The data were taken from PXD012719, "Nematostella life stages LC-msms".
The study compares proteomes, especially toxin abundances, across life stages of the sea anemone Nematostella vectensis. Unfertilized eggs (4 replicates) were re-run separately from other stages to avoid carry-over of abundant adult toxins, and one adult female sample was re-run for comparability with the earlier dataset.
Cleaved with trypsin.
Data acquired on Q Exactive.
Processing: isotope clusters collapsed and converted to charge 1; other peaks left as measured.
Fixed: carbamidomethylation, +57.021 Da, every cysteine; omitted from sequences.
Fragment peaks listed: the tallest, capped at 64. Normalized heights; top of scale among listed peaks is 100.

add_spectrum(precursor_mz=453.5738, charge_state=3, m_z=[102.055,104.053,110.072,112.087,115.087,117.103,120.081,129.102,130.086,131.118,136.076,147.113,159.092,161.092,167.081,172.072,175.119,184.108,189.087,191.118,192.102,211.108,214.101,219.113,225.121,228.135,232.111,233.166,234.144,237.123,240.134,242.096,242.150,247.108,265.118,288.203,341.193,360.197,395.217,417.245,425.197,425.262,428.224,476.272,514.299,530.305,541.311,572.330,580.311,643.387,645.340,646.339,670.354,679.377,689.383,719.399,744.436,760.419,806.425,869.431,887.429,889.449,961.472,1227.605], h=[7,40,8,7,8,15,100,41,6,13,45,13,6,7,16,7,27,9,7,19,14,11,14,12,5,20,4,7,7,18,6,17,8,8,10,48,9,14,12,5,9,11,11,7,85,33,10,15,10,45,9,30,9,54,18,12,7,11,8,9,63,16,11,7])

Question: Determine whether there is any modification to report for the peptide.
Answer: No.

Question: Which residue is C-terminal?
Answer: K (lysine).

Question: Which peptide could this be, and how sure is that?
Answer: LQGVGSFEISHGK 0.99

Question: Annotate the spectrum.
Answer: E immonium 102.055; H immonium 110.072; F immonium 120.081; y1-H2O 129.102; y1-NH3 130.086; y1 147.113; b2-NH3 225.121; b2 242.150; y3 341.193; y4 428.224; y5 541.311; y6 670.354; y8-NH3 887.429; y9 961.472; y12-H2O 1227.605

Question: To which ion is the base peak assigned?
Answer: The identity of the m/z 120.081 peak is F immonium: the immonium ion of phenylalanine.

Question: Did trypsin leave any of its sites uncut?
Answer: Missed cleavages: none.

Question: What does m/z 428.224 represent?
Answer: Ion y4 is the peak at m/z 428.224: the last 4 residues (SHGK), charge 1+.

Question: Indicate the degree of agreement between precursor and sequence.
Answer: From the calculated m/z, 453.5736, an error of +0.4 ppm follows.